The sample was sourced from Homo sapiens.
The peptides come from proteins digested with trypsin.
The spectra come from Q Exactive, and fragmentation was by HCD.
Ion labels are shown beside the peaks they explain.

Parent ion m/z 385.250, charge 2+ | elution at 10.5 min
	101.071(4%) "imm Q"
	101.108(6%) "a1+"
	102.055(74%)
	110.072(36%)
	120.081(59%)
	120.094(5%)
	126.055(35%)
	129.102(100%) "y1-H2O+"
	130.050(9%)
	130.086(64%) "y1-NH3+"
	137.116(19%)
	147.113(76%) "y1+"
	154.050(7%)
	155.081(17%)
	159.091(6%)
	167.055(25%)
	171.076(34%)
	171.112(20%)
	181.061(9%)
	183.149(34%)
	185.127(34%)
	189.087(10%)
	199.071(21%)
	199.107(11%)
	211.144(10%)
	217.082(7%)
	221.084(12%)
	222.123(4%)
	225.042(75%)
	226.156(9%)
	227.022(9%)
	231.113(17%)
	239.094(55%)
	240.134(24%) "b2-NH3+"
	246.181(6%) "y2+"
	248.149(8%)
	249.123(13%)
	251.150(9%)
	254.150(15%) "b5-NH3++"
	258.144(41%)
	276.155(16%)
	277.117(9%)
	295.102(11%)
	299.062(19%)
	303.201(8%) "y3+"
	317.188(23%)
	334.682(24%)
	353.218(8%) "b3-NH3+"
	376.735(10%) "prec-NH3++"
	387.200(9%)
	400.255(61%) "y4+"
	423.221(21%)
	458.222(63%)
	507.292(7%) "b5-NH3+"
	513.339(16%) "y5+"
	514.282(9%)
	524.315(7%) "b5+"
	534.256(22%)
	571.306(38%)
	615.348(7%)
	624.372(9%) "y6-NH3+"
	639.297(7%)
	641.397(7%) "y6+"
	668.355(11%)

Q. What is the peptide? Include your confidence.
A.
  KQLPGVK, probability 0.99

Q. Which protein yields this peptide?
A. Poly [ADP-ribose] polymerase 1 (PARP1, P09874), residues 197 to 203.

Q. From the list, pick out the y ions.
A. y1, y2, y3, y4, y5 and y6.